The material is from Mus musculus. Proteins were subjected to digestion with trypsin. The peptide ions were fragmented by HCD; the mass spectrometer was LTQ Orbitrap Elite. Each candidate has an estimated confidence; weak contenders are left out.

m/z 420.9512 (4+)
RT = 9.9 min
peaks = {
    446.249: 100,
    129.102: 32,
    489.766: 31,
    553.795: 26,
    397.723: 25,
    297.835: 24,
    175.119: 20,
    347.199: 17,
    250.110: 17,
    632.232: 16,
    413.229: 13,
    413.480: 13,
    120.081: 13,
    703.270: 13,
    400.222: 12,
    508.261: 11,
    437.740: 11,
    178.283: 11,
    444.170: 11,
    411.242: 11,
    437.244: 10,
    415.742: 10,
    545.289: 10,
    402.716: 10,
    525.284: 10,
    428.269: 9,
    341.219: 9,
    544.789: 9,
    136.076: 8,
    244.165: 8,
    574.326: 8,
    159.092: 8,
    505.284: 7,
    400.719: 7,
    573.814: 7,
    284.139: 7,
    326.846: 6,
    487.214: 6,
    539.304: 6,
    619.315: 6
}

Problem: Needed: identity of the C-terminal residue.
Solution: Arginine, written R.

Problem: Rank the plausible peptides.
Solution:
- C(cam)PWMGASPTHQPRR (almost certain)

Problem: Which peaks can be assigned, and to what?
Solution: 159.092 -> Imm-W, 175.119 -> y(1), 284.139 -> internal PW, 297.835 -> y(7)^3, 326.846 -> y(8)^3, 347.199 -> y(5)^2, 397.723 -> y(6)^2, 411.242 -> y(3)-17, 428.269 -> y(3), 437.244 -> y(7)-18^2, 437.740 -> y(7)-17^2, 444.170 -> b(3), 446.249 -> y(7)^2, 489.766 -> y(8)^2, 525.284 -> y(9)^2, 539.304 -> y(4)-17, 544.789 -> y(10)-18^2, 545.289 -> y(10)-18^2 M+1, 553.795 -> y(10)^2, 619.315 -> y(11)^2, 632.232 -> b(5), 703.270 -> b(6)

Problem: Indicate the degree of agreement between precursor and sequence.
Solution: Computed m/z 420.9516, giving -1.0 ppm error.

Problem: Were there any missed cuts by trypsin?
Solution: Number missed: 1, directly after R13.